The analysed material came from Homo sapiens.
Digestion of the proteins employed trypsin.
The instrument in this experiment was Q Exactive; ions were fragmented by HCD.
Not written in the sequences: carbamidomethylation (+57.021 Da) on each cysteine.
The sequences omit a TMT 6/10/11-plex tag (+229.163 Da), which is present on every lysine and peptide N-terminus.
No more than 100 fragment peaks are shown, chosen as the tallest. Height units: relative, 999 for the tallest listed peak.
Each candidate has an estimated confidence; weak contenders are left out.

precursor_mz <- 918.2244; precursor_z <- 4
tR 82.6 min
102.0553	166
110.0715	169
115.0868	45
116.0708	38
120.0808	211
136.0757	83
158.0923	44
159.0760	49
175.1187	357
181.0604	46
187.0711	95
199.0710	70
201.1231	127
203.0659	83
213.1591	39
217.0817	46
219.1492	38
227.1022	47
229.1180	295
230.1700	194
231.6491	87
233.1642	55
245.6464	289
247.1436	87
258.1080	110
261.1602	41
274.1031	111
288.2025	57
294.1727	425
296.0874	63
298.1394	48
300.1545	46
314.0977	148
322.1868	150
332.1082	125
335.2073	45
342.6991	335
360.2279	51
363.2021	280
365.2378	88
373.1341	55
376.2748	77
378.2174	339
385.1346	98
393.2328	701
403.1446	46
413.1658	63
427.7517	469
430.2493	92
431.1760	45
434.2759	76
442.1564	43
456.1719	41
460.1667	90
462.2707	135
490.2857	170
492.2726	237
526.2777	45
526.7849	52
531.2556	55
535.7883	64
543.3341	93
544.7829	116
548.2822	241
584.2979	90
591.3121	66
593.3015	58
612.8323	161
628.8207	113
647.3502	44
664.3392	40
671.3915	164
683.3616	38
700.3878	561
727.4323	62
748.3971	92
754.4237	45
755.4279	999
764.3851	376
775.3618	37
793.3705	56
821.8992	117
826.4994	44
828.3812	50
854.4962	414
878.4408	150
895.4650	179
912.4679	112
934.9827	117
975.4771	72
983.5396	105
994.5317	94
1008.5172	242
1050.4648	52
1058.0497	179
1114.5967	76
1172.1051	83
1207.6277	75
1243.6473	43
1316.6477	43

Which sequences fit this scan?
YPPPAVESDAADIVFLIDSSEGVRPDGFAHIR
Estimated probability: 0.99

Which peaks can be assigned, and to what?
- 102.0553: imm. E
- 110.0715: imm. H
- 120.0808: imm. F
- 136.0757: imm. Y
- 158.0923: y1-NH3+
- 159.0760: internal-DA-CO
- 175.1187: y1+
- 187.0711: internal-DA
- 199.0710: internal-ES-H2O
- 201.1231: internal-VE-CO
- 203.0659: internal-SD
- 213.1591: internal-IV
- 217.0817: internal-ES
- 219.1492: internal-VF-CO
- 229.1180: internal-VE
- 230.1700: intact tag
- 233.1642: internal-FL-CO
- 247.1436: internal-VF
- 258.1080: internal-DAA
- 261.1602: internal-FL
- 274.1031: internal-SDA
- 288.2025: y2+
- 300.1545: internal-AVE
- 314.0977: internal-ESD-H2O
- 322.1868: y5++
- 332.1082: internal-ESD
- 360.2279: internal-IVF
- 363.2021: internal-PPPA
- 365.2378: a1+
- 373.1341: internal-DAAD
- 393.2328: b1+
- 403.1446: internal-ESDA
- 431.1760: internal-VESD
- 462.2707: internal-PPPAV
- 490.2857: b2+
- 526.2777: y9-NH3++
- 591.3121: internal-PPPAVE
- 612.8323: y11++
- 683.3616: y6-NH3+
- 700.3878: y6+
- 727.4323: a5+
- 755.4279: b5+
- 764.3851: y14++
- 821.8992: y15++
- 826.4994: a6+
- 854.4962: b6+
- 878.4408: y16++
- 912.4679: y8+
- 934.9827: y17++
- 983.5396: b7+
- 1008.5172: y18++
- 1058.0497: y19++
- 1114.5967: y20++
- 1172.1051: y21++
- 1207.6277: y22++

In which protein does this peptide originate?
Collagen alpha-3(VI) chain (COL6A3, P12111), residues 1425 to 1456.

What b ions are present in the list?
b1, b2, b5, b6 and b7.